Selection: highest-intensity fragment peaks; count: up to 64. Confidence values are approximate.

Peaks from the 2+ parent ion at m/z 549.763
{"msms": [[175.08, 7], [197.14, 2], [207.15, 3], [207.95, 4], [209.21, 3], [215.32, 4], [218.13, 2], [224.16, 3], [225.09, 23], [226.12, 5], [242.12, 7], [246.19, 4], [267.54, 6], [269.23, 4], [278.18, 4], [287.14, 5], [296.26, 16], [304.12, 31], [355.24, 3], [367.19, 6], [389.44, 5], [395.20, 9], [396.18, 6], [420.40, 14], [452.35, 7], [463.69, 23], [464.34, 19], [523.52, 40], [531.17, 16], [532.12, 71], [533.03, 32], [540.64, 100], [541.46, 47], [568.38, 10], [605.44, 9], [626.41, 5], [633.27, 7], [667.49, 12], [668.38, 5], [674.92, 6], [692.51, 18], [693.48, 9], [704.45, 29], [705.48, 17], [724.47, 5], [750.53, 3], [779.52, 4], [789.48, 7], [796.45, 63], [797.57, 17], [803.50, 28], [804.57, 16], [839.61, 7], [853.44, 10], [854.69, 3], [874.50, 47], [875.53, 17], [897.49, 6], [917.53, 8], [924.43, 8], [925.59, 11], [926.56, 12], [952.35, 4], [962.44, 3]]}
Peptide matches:
1) SHAVAEEEAR, confident
Matched intensity: 38% | Bond coverage: 7 of 9 | From protein: MICOS complex subunit MIC60 (IMMT, Q16891) | Residues: 555-564 | Species: Homo sapiens | Precursor neutral mass: 1097.511 Da
Ions assigned:
y1 175.08
a2 197.14
b2-H2O 207.15
b2 225.09
y2 246.19
b3-H2O 278.18
b3 296.26
a4 367.19
b4 395.20
precursor-H2O^2 540.64
y5 633.27
y6 704.45
y6 13C 705.48
b7 724.47
y7 803.50
y7 13C 804.57
b8 853.44
y8 874.50
y8 13C 875.53
b9 924.43

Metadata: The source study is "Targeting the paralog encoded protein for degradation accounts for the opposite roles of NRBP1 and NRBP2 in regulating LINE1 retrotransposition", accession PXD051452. The specimen is from Homo sapiens. Proteolysis: trypsin. The fragment scans are low resolution (about ±0.5 m/z).